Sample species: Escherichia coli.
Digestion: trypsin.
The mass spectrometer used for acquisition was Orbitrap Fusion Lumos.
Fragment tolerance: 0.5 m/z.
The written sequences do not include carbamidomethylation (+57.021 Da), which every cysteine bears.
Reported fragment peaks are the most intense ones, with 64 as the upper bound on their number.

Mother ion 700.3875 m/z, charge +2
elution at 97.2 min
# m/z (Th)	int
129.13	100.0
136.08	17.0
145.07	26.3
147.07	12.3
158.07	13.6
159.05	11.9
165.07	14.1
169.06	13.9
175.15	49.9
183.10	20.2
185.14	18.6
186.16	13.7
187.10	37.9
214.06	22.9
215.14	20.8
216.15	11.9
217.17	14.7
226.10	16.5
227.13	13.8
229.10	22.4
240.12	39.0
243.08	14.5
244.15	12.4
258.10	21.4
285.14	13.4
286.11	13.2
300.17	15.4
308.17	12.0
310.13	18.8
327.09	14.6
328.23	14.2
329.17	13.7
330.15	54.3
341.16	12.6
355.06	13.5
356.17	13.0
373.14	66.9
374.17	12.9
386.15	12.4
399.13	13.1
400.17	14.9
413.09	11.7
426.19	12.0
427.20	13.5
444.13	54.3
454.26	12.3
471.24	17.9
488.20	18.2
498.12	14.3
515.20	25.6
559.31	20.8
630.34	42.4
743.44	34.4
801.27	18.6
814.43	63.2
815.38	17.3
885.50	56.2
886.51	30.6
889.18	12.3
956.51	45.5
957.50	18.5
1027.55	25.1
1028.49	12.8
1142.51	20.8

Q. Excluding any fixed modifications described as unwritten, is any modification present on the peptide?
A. Yes. The peptide carries the following: carbamylation on the N-terminus.

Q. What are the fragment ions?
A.
- b1, 145.07
- y1-17, 158.07
- y1, 175.15
- b2-18, 240.12
- b2, 258.10
- y2-18, 285.14
- b3-18, 355.06
- b3, 373.14
- b3 13C, 374.17
- y3-17, 400.17
- b4-18, 426.19
- b4, 444.13
- y4-17, 471.24
- y4, 488.20
- b5, 515.20
- y5, 559.31
- y6, 630.34
- y7, 743.44
- y8, 814.43
- y8 13C, 815.38
- y9, 885.50
- y9 13C, 886.51
- y10, 956.51
- y10 13C, 957.50
- y11, 1027.55
- y11 13C, 1028.49
- y12, 1142.51

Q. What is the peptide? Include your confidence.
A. [+43.0058]-TLDAAAALAAANKR (confidence 0.85)

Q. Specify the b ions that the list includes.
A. b1, b2, b3, b4 and b5.

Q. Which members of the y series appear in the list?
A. y1, y4, y5, y6, y7, y8, y9, y10, y11 and y12.

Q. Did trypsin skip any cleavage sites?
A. Missed after K13; count 1.

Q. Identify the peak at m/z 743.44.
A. m/z: 743.44 | Ion: y7 | Description: the last 7 residues (LAAANKR), charge 1+